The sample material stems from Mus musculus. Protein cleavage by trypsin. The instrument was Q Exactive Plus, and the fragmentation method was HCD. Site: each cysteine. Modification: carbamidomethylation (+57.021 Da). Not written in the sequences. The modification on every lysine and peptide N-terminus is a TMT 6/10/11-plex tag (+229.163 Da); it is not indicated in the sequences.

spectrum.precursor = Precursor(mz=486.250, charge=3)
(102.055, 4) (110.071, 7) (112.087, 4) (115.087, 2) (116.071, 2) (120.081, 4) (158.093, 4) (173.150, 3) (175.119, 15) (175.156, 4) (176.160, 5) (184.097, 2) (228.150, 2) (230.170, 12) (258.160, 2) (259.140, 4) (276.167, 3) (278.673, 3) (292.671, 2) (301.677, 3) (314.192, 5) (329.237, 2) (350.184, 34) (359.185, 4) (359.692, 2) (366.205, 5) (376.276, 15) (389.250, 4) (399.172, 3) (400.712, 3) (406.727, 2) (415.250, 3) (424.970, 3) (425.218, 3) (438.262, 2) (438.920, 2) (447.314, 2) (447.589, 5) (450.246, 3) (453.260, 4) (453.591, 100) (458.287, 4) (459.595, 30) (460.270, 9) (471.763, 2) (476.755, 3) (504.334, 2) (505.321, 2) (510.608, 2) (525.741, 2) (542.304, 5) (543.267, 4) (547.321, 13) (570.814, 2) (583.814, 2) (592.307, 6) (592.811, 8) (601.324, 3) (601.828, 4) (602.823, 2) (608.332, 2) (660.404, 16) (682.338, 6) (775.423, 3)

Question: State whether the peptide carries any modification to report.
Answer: Yes; phosphorylation on S1.

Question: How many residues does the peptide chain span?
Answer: A total of 10 residues.

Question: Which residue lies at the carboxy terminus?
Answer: R = arginine.

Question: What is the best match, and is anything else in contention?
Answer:
1. S[Phospho]REDLSALTR: very strong, 99%

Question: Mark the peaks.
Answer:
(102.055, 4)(immonium E) (110.071, 7)(none) (112.087, 4)(immonium R-17) (115.087, 2)(none) (116.071, 2)(none) (120.081, 4)(none) (158.093, 4)(y1-17) (173.150, 3)(none) (175.119, 15)(y1) (175.156, 4)(none) (176.160, 5)(none) (184.097, 2)(none) (228.150, 2)(b2-98^2) (230.170, 12)(cleaved tag) (258.160, 2)(none) (259.140, 4)(y2-17) (276.167, 3)(y2) (278.673, 3)(none) (292.671, 2)(b3-98^2) (301.677, 3)(none) (314.192, 5)(none) (329.237, 2)(none) (350.184, 34)(b4-98^2) (359.185, 4)(none) (359.692, 2)(none) (366.205, 5)(none) (376.276, 15)(none) (389.250, 4)(y3) (399.172, 3)(b4^2) (400.712, 3)(none) (406.727, 2)(b5-98^2) (415.250, 3)(none) (424.970, 3)(none) (425.218, 3)(none) (438.262, 2)(none) (438.920, 2)(none) (447.314, 2)(none) (447.589, 5)(none) (450.246, 3)(b6-98^2) (453.260, 4)(none) (453.591, 100)(precursor-98^3) (458.287, 4)(none) (459.595, 30)(none) (460.270, 9)(none) (471.763, 2)(none) (476.755, 3)(none) (504.334, 2)(none) (505.321, 2)(none) (510.608, 2)(none) (525.741, 2)(b7-18^2) (542.304, 5)(b8-98^2) (543.267, 4)(none) (547.321, 13)(y5) (570.814, 2)(none) (583.814, 2)(none) (592.307, 6)(none) (592.811, 8)(none) (601.324, 3)(none) (601.828, 4)(none) (602.823, 2)(none) (608.332, 2)(none) (660.404, 16)(y6) (682.338, 6)(none) (775.423, 3)(y7)

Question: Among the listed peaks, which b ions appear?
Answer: b4.